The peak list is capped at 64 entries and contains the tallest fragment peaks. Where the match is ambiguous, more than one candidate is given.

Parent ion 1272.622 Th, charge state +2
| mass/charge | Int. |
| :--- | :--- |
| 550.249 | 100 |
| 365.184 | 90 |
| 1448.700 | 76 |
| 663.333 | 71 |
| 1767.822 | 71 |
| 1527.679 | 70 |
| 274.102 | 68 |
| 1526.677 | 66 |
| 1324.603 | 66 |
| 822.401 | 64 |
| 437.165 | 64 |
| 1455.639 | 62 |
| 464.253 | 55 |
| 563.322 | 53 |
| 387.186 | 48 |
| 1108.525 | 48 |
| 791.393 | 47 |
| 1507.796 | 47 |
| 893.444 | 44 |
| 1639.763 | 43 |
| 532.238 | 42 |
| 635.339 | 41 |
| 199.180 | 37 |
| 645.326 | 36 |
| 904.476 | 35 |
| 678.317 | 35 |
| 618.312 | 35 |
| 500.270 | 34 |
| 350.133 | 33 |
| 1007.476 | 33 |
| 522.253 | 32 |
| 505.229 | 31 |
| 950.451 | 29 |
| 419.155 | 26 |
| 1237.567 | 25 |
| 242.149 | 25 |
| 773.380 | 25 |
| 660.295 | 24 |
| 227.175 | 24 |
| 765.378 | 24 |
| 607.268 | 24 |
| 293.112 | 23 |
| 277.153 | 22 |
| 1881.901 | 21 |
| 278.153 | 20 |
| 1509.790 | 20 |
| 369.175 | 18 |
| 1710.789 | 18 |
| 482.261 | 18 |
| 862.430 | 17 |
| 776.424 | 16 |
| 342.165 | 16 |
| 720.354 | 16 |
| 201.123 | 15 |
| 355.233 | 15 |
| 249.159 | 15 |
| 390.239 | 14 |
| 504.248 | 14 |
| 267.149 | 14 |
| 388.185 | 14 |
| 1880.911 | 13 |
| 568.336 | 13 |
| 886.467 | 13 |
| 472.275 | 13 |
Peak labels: 278.153 [y2 +MK], 365.184 [y3 +S], 464.253 [y4 +V], 563.322 [y5 +V], 765.378 [y7 +SD], 822.401 [y8 +G], 893.444 [y9 +A], 1007.476 [y10 +N], 1108.525 [y11 +T], 1237.567 [y12 +E], 1324.603 [y13 +S], 1455.639 [y14 +M], 1526.677 [y15 +A], 1639.763 [y16 +L], 1710.789 [y17 +A], 1767.822 [y18 +G], 1880.911 [y19 +I], 227.175 [b2 +LI], 500.270 [b5 +SGE], 663.333 [b6 +Y], 776.424 [b7 +I], 904.476 [b9 +GA], 482.261 [b5-H2O], 645.326 [b6-H2O], 886.467 [b9-H2O], 199.180 [a2], 472.275 [a5], 635.339 [a6], 201.123 [internal IS], 242.149 [internal IGA], 249.159 [internal YI-CO], 274.102 [internal SGE], 277.153 [internal YI], 293.112 [internal EY], 350.133 [internal GEY], 355.233 [internal IGAL], 387.186 [internal ISGE], 419.155 [internal AMSE], 437.165 [internal SGEY], 1527.679 [y15 M+1], 1881.901 [y19 M+1]
Matches: {"LISGEYIGALAMSETNAGSDVVSMK isolated at M+1": "confident"}
Molecular formula: C108H179N27O39S2; Intensity explained: 69%; Cleavages seen: 19 of 24; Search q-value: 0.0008; Measured neutral mass: 2543.229 Da (M+1 peak); Order not fixed by the main ion series: S3-E5, S19-D20, M24-K25

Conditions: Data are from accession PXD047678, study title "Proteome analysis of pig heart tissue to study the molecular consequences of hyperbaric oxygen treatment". Species: Sus scrofa domesticus. Conditions of this sample: material: heart tissue (left ventricle); treatment: control (normobaric ventilation); extract: Triton X-100 insoluble pellet (myofilaments). Protease for the digest: trypsin. The fragmentation method was HCD, and the measurements were made on Q Exactive.